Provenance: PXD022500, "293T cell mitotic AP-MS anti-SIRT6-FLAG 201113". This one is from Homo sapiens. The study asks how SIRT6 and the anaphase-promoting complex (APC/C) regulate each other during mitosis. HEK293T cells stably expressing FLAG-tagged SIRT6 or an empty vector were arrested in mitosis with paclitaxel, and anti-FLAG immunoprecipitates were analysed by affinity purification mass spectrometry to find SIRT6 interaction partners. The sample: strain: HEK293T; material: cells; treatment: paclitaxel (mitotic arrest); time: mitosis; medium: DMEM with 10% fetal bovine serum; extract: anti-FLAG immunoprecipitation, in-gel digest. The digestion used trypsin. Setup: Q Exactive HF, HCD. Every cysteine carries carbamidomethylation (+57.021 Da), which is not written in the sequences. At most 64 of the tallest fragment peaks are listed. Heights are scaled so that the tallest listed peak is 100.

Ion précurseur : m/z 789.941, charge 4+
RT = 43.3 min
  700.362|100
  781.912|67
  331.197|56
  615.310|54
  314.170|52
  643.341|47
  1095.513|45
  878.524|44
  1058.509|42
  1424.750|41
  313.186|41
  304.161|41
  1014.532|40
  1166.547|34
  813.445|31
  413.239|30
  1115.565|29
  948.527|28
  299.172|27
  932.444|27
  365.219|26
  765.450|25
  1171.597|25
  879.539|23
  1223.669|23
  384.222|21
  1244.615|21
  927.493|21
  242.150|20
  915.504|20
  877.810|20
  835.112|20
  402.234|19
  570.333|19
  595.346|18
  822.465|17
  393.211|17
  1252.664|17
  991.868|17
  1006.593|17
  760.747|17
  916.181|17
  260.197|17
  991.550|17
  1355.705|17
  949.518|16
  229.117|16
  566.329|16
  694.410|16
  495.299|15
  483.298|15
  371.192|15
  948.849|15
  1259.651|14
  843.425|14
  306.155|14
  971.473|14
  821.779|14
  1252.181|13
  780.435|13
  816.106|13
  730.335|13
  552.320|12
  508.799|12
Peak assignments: none
Rank 1: unassigned
Measured neutral mass: 3155.735 Da